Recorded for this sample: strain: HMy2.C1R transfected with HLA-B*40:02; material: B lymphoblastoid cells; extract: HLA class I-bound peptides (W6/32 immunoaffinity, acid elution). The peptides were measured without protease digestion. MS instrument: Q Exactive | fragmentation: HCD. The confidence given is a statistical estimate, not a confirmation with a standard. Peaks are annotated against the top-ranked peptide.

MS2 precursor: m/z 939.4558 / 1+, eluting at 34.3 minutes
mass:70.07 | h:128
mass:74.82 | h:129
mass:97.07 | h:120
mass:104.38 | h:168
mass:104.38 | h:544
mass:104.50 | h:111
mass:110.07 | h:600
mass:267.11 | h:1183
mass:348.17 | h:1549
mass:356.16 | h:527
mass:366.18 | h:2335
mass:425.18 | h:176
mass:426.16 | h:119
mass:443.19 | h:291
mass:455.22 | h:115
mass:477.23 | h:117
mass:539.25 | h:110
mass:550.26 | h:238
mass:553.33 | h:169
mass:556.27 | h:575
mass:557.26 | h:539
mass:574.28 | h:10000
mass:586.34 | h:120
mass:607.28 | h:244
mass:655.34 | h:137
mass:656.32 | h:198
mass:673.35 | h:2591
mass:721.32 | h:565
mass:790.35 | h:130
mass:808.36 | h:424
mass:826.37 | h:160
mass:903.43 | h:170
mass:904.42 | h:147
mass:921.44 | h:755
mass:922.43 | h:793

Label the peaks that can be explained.
477.23 [y(5)], 574.28 [y(6)], 673.35 [y(7)], 267.11 [b(2)], 366.18 [b(3)], 550.26 [b(5)], 607.28 [b(6)], 721.32 [b(7)], 808.36 [b(8)], 556.27 [y(6)-18], 557.26 [y(6)-17], 655.34 [y(7)-18], 656.32 [y(7)-17], 790.35 [b(8)-18], 921.44 [prec-18], 922.43 [prec-17], 356.16 [int PSGN], 443.19 [int PSGNS], 70.07 [immonium P], 110.07 [immonium H]

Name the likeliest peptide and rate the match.
HEVPSGNSL (confidence 99%)

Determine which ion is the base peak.
What appears at m/z 574.28 is y(6), namely the last 6 residues (PSGNSL), charge 1+.

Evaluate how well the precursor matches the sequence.
The m/z should be 939.4530 in theory, so the error is +2.9 ppm.